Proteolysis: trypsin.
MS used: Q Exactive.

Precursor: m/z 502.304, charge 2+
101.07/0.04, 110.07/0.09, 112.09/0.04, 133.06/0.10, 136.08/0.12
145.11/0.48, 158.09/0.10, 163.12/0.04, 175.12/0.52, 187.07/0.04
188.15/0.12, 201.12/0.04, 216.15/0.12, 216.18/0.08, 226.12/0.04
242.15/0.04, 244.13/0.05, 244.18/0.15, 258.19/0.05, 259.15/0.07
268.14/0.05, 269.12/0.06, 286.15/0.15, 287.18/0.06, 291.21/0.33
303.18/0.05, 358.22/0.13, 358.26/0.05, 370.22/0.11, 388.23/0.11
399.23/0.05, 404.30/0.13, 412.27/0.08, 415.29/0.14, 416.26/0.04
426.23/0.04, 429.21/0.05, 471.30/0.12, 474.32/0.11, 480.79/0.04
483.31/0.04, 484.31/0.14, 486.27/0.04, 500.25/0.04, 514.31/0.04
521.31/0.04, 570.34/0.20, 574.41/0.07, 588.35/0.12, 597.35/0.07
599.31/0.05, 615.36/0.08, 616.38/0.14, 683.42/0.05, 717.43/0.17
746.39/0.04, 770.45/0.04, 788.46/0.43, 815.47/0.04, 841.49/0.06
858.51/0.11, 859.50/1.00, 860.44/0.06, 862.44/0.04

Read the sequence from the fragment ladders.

Neutral mass 1002.593 Da (precursor m/z 502.304, 2+).

y series, C-terminal residue first, counted from water plus a proton (19.018):
y1 175.12: +156.10 = R
y2 303.18: +128.06 = Q
y3 416.26: +113.08 = L/I
y5 616.38: +200.12 = a gap that fits L/I + S, or T + V (order open)
y6 717.43: +101.05 = T
y7 788.46: +71.03 = A
Last y -> MH+ (whole peptide): 215.14 = A with the terminal +144.10

b ions in order from the N-terminus, measured from a proton (1.007):
b1 216.15: +215.14 = A with the terminal +144.10
b2 287.18: +71.03 = A
b3 388.23: +101.05 = T
b5 588.35: +200.12 = a gap that fits L/I + S, or T + V (order open)
The whole peptide (MH+ - H2O) lies 397.24 above the last b ion, matching unidentified residues

Reading, N- to C-terminus: (+144.10)-AAT[200.12]LQR (unresolved stretches are given as masses). L = Leu or Ile.

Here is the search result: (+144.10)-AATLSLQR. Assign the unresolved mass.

200.12 = LS (calculated 200.116)
Whole peptide: calculated 1002.594 Da, measured 1002.593.

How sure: 0.99
Identified fragments: 101.07 [immonium Q], 112.09 [immonium R-NH3], 145.11 [intact tag], 158.09 [y1-NH3+], 175.12 [y1+], 188.15 [a1+], 216.15 [b1+], 286.15 [y2-NH3+], 287.18 [b2+], 303.18 [y2+], 370.22 [b3-H2O+], 388.23 [b3+], 399.23 [y3-NH3+], 416.26 [y3+], 483.31 [b4-H2O+], 486.27 [y4-NH3+], 570.34 [b5-H2O+], 588.35 [b5+], 616.38 [y5+], 683.42 [b6-H2O+], 717.43 [y6+], 770.45 [y7-H2O+], 788.46 [y7+]